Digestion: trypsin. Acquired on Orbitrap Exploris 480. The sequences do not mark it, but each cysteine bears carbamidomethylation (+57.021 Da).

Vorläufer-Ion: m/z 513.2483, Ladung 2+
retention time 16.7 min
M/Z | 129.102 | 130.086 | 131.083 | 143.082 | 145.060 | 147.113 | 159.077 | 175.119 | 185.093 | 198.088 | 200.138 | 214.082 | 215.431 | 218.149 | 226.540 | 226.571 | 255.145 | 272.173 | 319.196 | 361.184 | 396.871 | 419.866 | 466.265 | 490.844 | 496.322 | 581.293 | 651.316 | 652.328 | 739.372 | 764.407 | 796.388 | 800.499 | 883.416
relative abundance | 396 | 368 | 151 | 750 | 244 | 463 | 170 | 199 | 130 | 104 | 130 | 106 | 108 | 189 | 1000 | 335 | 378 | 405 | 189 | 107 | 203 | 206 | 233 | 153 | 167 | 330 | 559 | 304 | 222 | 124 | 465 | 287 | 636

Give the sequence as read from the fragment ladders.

The precursor at m/z 513.2483 with charge 2+ has a neutral mass of 1024.482 Da.

y ladder, starting at 19.018 for water plus a proton, read from the C-terminus:
y1 147.113: +128.095 = K
y2 218.149: +71.036 = A
y3 319.196: +101.047 = T
y4 466.265: +147.069 = F
y5 581.293: +115.028 = D
y6 652.328: +71.035 = A
y8 796.388: +144.060 = possibly G + S (order not shown)
y9 883.416: +87.028 = S
From the final y ion to the whole peptide (MH+): 142.07 = maybe A + A

Putting the steps together: {142.07}S{144.060}ADFTAK. This is not a full sequence.

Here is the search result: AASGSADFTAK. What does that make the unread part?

142.07: AA, 142.074 by calculation
144.060: GS, 144.053 by calculation
Calculated mass 1024.483 Da; observed 1024.482 Da.

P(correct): 99%
Ions assigned: y1-H2O = 129.102, y1-NH3 = 130.086, internal AS-CO = 131.083, b2 = 143.082, internal SG = 145.060, y1 = 147.113, internal AS = 159.077, y2-H2O = 200.138, y2 = 218.149, y3 = 319.196, y7-H2O++ = 361.184, y4 = 466.265, y5 = 581.293, y6 = 652.328, y8 = 796.388, y9 = 883.416